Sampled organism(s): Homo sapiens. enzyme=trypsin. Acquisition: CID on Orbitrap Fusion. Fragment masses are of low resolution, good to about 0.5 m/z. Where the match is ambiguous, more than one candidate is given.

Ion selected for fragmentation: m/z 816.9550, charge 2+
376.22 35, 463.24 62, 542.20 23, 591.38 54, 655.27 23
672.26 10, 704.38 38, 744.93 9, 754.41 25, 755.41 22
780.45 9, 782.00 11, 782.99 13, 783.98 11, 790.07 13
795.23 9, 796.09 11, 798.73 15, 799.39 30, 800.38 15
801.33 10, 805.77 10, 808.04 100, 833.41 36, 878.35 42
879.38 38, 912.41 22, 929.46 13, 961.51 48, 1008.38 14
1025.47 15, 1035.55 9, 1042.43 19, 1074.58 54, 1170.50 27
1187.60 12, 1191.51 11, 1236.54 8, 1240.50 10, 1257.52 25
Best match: QSTEILQELQSK(tmt)
Confidence in the match: 99%
Lower-ranked matches: none in contention
Theoretical neutral mass: 1631.8933 Da
Share of listed intensity explained: 68%
Bonds covered: 8 of 11
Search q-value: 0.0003
Protein match: Endophilin-A3 (SH3GL3, Q99963)
Position in protein: 228-239
Observed mass: 1631.895 Da
Order taken from the database: Q1-E4
Labelled peaks: {"y1": 376.22, "y2": 463.24, "y3": 591.38, "y4": 704.38, "y5": 833.41, "y6": 961.51, "y7": 1074.58, "y8": 1187.60, "b6": 672.26, "b7": 800.38, "b8": 929.46, "b9": 1042.43, "b10": 1170.50, "b11": 1257.52, "b5-NH3": 542.20, "b6-NH3": 655.27, "b8-NH3": 912.41, "b9-NH3": 1025.47, "b11-NH3": 1240.50, "parent-H2O²⁺": 808.04, "b7+i": 801.33}